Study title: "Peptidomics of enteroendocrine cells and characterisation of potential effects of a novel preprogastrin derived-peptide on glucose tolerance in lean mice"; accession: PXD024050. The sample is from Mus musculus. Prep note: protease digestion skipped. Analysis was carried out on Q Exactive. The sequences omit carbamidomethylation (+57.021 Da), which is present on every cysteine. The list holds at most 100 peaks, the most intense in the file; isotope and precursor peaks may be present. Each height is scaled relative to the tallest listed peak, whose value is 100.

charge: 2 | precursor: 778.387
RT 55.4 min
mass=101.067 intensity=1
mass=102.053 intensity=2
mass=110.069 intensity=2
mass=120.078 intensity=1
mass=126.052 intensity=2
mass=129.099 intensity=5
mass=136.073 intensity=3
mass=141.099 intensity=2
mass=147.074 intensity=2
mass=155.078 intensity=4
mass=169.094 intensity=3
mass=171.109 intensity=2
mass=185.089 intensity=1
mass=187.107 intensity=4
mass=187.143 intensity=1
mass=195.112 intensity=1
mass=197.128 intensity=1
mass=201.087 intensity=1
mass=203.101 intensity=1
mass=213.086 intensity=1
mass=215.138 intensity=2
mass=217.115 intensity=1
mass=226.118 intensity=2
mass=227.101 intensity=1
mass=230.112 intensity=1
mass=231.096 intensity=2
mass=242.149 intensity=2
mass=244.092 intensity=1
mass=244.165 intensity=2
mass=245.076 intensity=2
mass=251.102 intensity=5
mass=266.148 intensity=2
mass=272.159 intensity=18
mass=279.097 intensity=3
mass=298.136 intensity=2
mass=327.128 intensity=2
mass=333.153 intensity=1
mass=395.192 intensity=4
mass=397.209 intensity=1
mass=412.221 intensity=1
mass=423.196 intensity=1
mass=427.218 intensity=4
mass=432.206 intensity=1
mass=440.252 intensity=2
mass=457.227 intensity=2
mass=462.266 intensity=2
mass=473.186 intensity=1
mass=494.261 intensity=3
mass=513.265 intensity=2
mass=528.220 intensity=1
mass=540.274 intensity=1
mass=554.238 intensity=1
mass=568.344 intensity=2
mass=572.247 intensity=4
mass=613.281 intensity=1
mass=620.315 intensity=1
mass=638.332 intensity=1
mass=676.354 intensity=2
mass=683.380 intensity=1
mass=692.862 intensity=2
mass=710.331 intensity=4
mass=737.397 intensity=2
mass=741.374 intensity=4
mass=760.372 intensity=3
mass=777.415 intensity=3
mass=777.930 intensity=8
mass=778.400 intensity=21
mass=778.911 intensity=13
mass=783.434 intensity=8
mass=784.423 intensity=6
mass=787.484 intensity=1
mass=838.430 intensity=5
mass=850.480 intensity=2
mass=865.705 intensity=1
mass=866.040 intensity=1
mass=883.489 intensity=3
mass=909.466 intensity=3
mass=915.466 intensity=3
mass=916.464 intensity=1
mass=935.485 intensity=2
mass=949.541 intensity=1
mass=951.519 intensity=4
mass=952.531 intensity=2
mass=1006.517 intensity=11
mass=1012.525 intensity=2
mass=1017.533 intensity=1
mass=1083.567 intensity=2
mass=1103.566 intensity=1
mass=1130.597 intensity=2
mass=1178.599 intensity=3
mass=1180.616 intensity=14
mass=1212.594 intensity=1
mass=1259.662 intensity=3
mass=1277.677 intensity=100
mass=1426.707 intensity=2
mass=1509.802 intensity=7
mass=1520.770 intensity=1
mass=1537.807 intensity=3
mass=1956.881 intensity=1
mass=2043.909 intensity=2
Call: DYPPAEVTDKPAPGV (prob. 0.99)
Chemical formula: C70H106N16O24
Monoisotopic mass: 1554.7566 Da
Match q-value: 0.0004
Measured neutral mass: 1554.759 Da
Assignments: 272.159 y3, 440.252 y5, 568.344 y6, 683.380 y7, 784.423 y8, 883.489 y9, 1012.525 y10, 1083.567 y11, 1180.616 y12, 1277.677 y13, 279.097 b2, 1259.662 y13-H2O, 251.102 a2, 195.112 internal PP, 201.087 internal AE, 226.118 internal APG, 266.148 internal PPA, 395.192 internal PPAE, 397.209 internal PAEV, 412.221 internal DKPA, 494.261 internal PPAEV, 613.281 internal PAEVTD, 136.073 immonium Y